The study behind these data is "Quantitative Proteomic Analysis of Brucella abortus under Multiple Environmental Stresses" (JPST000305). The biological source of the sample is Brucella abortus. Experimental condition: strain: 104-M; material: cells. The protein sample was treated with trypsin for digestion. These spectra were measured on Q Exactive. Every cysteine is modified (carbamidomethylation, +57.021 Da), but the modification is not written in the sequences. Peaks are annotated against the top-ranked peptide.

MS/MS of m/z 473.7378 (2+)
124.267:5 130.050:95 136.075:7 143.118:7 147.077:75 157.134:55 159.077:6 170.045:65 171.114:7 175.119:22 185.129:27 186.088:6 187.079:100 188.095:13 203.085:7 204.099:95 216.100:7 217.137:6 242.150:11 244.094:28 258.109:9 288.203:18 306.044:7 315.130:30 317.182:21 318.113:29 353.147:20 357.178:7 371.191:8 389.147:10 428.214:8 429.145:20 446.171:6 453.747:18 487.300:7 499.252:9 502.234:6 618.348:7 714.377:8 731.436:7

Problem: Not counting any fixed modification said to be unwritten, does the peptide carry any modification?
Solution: No reportable modification.

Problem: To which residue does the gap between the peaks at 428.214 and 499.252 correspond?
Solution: They sit 71.038 apart, and that matches alanine (A) (residue mass 71.037).

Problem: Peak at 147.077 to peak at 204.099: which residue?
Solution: Delta = 57.022; match: glycine (G) (residue mass 57.021).

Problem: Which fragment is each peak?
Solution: 147.077 y1, 204.099 y2, 317.182 y3, 185.129 b2, 428.214 b4, 499.252 b5, 130.050 y1-NH3, 186.088 y2-H2O, 502.234 y5-NH3, 157.134 a2, 143.118 int. LG-CO, 171.114 int. LG, 203.085 int. AM, 216.100 int. QD-CO, 242.150 int. LQ, 244.094 int. QD, 315.130 int. QDA, 318.113 int. DAM, 357.178 int. LQD, 446.171 int. QDAM

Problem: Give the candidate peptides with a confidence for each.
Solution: ALQDAMLGQ 0.99

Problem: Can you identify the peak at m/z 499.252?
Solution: Assignment for m/z 499.252: b5, i.e. the first 5 residues (ALQDA), charge 1+.

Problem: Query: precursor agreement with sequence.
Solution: The calculated m/z equals 473.7368; accordingly, the error equals +2.2 ppm.